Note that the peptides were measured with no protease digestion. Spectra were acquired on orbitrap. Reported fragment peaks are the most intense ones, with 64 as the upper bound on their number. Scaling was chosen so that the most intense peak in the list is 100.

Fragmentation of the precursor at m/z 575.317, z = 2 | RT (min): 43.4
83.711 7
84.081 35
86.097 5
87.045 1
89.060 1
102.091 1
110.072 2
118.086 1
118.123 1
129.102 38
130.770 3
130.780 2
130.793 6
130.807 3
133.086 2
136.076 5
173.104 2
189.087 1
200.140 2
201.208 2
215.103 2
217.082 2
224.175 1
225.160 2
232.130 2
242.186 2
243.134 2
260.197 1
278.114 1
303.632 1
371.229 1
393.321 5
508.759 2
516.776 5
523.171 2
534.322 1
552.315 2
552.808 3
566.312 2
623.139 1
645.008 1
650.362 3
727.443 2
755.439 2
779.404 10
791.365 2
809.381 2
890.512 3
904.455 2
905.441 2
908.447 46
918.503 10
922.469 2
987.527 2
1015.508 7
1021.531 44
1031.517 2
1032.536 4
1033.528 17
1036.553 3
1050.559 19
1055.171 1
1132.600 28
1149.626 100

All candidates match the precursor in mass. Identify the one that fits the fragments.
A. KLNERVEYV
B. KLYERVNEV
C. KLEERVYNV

C

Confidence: 99%
Peaks accounted for: immonium K-NH3 = 84.081, immonium L/I = 86.097, y1 = 118.086, immonium Y = 136.076, y2-NH3 = 215.103, b2-H2O = 224.175, b2-NH3 = 225.160, y2 = 232.130, b2 = 242.186, b3 = 371.229, b8^2 = 516.776, precursor-H2O^2 = 566.312, y5 = 650.362, a6 = 727.443, b6 = 755.439, y6 = 779.404, a7 = 890.512, y7 = 908.447, b7 = 918.503, y8 = 1021.531, precursor = 1149.626